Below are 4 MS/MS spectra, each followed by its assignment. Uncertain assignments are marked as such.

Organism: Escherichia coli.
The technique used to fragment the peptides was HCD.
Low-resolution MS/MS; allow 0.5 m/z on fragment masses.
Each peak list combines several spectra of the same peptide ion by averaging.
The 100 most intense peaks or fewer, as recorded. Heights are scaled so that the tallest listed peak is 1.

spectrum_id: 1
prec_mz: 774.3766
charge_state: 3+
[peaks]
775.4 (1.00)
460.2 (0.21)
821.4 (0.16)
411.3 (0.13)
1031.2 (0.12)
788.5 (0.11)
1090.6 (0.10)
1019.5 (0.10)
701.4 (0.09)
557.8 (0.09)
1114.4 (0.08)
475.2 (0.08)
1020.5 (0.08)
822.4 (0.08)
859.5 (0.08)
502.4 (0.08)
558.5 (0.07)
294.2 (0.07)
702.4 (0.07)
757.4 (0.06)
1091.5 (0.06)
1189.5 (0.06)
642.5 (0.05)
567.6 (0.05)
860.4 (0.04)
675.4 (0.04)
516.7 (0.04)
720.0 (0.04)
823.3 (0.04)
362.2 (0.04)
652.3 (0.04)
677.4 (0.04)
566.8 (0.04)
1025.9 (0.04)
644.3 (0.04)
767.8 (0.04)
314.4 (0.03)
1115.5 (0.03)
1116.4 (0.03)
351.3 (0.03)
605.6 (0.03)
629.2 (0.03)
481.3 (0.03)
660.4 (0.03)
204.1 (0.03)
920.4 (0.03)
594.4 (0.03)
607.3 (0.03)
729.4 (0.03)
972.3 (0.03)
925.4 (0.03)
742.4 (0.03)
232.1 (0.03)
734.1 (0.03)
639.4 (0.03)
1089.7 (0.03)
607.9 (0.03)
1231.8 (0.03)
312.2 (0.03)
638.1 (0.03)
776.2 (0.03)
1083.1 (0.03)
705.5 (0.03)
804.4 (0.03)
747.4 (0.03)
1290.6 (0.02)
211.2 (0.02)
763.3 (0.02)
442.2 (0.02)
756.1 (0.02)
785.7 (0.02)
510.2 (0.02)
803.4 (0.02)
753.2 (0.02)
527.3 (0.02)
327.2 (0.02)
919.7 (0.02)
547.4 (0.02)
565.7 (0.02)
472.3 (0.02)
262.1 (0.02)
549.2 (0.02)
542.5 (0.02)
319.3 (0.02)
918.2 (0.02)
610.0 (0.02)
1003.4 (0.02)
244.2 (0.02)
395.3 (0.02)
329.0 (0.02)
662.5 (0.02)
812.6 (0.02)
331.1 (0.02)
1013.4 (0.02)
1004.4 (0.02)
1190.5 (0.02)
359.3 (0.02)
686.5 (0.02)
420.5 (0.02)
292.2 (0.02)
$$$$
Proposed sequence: YPTQSPM[Oxidation]PLTVAC[Carbamidomethyl]ASPELASGK
Confidence: 99%
Runners-up: none found
Matched peaks:
204.1	y2
472.3	b4-H2O
475.2	y5
701.4	y7
788.5	y8
803.4	b7-H2O
821.4	b7
822.4	b7 iso1
859.5	y9
860.4	y9 iso1
1013.4	b9-H2O
1019.5	y10
1020.5	y10 iso1
1031.2	y20^2
1090.6	y11
1091.5	y11 iso1
1114.4	b10-H2O
1189.5	y12
1190.5	y12 iso1
1290.6	y13

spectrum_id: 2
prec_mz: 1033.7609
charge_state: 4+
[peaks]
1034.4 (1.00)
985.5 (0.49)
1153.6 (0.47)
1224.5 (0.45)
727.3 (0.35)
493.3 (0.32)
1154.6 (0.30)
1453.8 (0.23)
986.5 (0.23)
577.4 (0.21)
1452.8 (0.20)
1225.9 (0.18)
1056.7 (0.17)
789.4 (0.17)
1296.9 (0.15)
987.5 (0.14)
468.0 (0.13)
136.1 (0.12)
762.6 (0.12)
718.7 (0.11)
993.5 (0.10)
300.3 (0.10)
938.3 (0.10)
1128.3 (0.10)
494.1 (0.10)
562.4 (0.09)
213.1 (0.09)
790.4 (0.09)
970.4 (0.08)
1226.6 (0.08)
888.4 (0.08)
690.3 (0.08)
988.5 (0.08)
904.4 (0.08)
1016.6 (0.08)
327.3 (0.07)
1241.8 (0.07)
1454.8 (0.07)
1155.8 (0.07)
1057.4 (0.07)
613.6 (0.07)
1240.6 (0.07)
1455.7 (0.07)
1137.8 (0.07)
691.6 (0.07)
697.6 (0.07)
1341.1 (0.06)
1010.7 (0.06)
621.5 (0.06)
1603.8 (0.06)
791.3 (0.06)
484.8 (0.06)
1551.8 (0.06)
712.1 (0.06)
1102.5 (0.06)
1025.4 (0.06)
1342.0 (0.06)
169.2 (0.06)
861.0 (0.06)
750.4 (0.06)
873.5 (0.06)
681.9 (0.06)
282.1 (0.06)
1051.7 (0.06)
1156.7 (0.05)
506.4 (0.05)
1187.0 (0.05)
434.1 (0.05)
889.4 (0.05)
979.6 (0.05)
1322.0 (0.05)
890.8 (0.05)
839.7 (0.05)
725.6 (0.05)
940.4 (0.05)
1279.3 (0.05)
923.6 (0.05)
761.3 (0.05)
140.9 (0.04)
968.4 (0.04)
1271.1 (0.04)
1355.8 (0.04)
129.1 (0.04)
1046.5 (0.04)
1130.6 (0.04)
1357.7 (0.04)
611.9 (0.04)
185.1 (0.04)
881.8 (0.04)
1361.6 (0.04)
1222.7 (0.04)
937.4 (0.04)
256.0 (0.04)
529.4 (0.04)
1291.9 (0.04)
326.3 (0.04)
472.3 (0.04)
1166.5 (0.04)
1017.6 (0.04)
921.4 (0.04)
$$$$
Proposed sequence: SKPVSTNPENVAPQTPEQNAIADGYAPDSPAPVVQQTSAR
Confidence: 99%
Runners-up: none found
Matched peaks:
136.1	Imm-Y
434.1	y4
493.3	y9^2
562.4	y5
577.4	b11^2 or y11^2
690.3	y6
727.3	y14^2
789.4	y7
790.4	y7 iso1
888.4	y8
889.4	y8 iso1
940.4	b9
985.5	y9
986.5	y9 iso1
1056.7	y10
1102.5	b21^2
1137.8	b22^2
1153.6	y11 or b11
1222.7	y12-H2O
1224.5	b12
1240.6	y12
1291.9	y25^2
1341.1	b26^2
1452.8	y14

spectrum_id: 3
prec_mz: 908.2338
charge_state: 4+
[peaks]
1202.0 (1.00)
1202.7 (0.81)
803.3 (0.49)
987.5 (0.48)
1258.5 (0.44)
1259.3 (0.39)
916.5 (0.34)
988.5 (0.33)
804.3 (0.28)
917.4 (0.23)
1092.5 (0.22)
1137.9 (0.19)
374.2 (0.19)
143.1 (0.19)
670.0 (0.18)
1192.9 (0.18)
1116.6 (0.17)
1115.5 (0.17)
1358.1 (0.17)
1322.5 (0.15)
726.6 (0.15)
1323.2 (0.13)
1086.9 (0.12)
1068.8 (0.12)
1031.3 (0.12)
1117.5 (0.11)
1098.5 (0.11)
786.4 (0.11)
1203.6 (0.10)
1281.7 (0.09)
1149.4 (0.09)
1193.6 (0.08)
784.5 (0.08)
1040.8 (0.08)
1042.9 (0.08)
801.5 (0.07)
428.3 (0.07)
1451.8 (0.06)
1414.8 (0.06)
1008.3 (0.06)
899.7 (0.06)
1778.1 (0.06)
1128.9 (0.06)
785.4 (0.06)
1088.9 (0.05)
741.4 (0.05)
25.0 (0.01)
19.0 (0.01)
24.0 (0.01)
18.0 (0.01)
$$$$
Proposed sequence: VAGEALSRPVVSDGLVLIHTSN[Deamidated]GQLQALNEADGAVK
Confidence: 90%
Runners-up: none found
Matched peaks:
143.1	a2
374.2	y4
428.3	b5
670.0	b14^2
726.6	b15^2
784.5	b8
786.4	y8-NH3
801.5	b24^3
803.3	y8
804.3	y8 iso1
916.5	y9
917.4	y9 iso1
987.5	y10
988.5	y10 iso1
1008.3	b20^2
1040.8	y20^2
1098.5	y11-NH3
1115.5	y11
1137.9	b23^2 or y22-H2O^2
1192.9	b24-H2O^2
1202.0	b24^2
1258.5	b25^2
1281.7	b13
1322.5	b26^2
1358.1	b27^2
1451.8	b15

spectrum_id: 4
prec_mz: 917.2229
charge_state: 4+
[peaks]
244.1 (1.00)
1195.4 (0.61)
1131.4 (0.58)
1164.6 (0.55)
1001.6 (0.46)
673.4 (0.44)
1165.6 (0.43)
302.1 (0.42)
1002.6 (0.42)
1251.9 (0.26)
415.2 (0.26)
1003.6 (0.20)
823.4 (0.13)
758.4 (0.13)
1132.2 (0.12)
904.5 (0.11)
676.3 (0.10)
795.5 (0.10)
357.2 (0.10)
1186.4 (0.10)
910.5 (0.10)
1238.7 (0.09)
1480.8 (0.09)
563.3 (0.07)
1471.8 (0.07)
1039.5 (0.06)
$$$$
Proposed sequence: SDVLFNFN[Deamidated]KATLKPEGQAALDQLYSQLSNLDPK
Confidence: 70%
Runners-up: SDVLFN[Deamidated]FNKATLKPEGQAALDQLYSQLSNLDPK - 20%
Positional isomers that this scan does not fully resolve.
Matched peaks (top candidate):
244.1	y2
302.1	b3
415.2	b4
673.4	y6
676.3	b6 or b12^2
795.5	a7
823.4	b7
904.5	y25-H2O^3 or y25-NH3^3
910.5	a8 or y25^3
1001.6	y9
1131.4	b21^2
1164.6	y10
1165.6	y10 iso1
1186.4	b22-H2O^2 or b22-NH3^2
1195.4	b22^2
1238.7	b11
1251.9	b23^2